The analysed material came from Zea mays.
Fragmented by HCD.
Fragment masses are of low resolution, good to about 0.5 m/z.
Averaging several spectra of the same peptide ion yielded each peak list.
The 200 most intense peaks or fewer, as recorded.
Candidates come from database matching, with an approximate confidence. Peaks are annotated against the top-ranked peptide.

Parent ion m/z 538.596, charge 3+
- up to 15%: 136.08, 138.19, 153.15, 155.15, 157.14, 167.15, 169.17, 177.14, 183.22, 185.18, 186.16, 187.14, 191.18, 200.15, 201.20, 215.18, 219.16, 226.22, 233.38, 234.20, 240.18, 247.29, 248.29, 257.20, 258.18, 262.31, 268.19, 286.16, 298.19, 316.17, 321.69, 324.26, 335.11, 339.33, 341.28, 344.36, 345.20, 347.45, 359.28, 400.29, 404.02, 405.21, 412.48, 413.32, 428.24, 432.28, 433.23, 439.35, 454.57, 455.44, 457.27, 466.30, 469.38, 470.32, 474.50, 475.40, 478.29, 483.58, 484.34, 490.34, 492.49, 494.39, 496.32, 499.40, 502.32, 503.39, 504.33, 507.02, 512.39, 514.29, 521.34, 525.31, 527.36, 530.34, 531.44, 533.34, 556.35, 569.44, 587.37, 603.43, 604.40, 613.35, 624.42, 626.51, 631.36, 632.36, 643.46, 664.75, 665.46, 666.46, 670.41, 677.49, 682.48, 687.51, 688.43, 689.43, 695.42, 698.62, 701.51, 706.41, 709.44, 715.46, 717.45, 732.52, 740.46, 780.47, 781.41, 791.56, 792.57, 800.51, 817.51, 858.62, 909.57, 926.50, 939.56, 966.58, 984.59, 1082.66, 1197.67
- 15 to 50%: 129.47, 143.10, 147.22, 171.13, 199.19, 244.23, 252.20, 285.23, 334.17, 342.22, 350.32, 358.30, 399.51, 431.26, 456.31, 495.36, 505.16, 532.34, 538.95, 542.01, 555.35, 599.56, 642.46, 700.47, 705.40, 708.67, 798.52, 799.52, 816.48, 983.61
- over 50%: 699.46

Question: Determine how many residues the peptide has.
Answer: The peptide is 15 residues long.

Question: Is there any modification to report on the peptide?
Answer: Nope.

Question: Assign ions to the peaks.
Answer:
mz,ion
147.22,y1+ +K
244.23,y2+ +P
358.30,y3+ +N
495.36,y4+ +H
642.46,y5+ +F
699.46,y6+ +G
350.32,y6++
798.52,y7+ +V
926.50,y8+ +Q
983.61,y9+ +G
492.49,y9++
1082.66,y10+ +V
542.01,y10++
1197.67,y11+ +D
599.56,y11++
708.67,y13++ +SM
199.19,b2+ +TP
532.34,b5+ +SMD
631.36,b6+ +V
816.48,b8+ +GQ
226.22,y2-H2O+
341.28,y3-NH3+
624.42,y5-H2O+
966.58,y9-NH3+
268.19,b3-H2O+
514.29,b5-H2O+
613.35,b6-H2O+
670.41,b7-H2O+
359.28,y3+ iso1
496.32,y4+ iso1
632.36,b6+ iso1
643.46,y5+ iso1
700.47,y6+ iso1
799.52,y7+ iso1
817.51,b8+ iso1
984.59,y9+ iso1

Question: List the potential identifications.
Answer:
1. TPSMDVGQVGFHNPK	99%